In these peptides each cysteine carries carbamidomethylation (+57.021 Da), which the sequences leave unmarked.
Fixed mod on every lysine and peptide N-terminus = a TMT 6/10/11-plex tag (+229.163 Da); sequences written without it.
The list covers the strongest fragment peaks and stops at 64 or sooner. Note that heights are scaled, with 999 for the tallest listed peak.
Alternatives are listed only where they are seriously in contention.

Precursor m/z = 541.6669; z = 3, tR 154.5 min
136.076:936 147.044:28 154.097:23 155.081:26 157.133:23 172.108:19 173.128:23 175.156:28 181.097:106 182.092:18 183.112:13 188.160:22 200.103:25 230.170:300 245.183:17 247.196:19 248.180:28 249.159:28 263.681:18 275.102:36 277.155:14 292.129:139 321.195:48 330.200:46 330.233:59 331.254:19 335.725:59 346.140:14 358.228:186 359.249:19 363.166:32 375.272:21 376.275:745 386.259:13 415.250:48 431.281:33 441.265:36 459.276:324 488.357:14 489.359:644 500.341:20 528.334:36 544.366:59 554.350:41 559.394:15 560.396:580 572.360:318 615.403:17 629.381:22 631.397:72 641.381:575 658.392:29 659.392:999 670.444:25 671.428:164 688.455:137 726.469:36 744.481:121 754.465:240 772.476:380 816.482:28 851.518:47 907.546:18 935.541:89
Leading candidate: QTLSIYQALK
Probability: 99%
Modifications: only the fixed ones | Formula: C69[13C]8H129N15[15N]2O20 | Mass error: -1.2 ppm | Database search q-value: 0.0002 | From protein: Plectin (PLEC, Q15149) | Protein positions: 3839-3848 | Species: Homo sapiens | Precursor neutral mass: 1621.979 Da | Stretches of unproven order: none
Explained peaks:
136.076 936 Imm-Y
147.044 28 unassigned
154.097 23 unassigned
155.081 26 unassigned
157.133 23 unassigned
172.108 19 int QA-CO
173.128 23 unassigned
175.156 28 unassigned
181.097 106 unassigned
182.092 18 unassigned
183.112 13 unassigned
188.160 22 unassigned
200.103 25 int QA
230.170 300 intact tag
245.183 17 y2^2+
247.196 19 unassigned
248.180 28 unassigned
249.159 28 int IY-CO
263.681 18 unassigned
275.102 36 unassigned
277.155 14 int IY
292.129 139 int YQ
321.195 48 unassigned
330.200 46 unassigned
330.233 59 a1
331.254 19 unassigned
335.725 59 unassigned
346.140 14 unassigned
358.228 186 b1
359.249 19 y1-NH3
363.166 32 int YQA
375.272 21 unassigned
376.275 745 y1
386.259 13 unassigned
415.250 48 unassigned
431.281 33 a2
441.265 36 b2-H2O
459.276 324 b2
488.357 14 unassigned
489.359 644 y2
500.341 20 unassigned
528.334 36 unassigned
544.366 59 a3
554.350 41 b3-H2O
559.394 15 unassigned
560.396 580 y3
572.360 318 b3
615.403 17 unassigned
629.381 22 unassigned
631.397 72 a4
641.381 575 b4-H2O
658.392 29 unassigned
659.392 999 b4
670.444 25 y4-H2O
671.428 164 y4-NH3
688.455 137 y4
726.469 36 unassigned
744.481 121 a5
754.465 240 b5-H2O
772.476 380 b5
816.482 28 unassigned
851.518 47 y5
907.546 18 a6
935.541 89 b6

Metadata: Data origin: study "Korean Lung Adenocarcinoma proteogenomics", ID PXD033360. The analysed material came from Homo sapiens. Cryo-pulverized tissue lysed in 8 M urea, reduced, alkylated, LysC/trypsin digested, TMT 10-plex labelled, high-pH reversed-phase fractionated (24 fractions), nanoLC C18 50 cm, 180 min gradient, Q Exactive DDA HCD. Experimental condition: material: lung tissue; clinical group: never-smoker lung adenocarcinoma without EGFR or ALK alteration; extract: tryptic peptides, high-pH reversed-phase fraction, global proteome; fraction: 21. enzyme=trypsin. The spectra come from Q Exactive, and fragmentation was by HCD.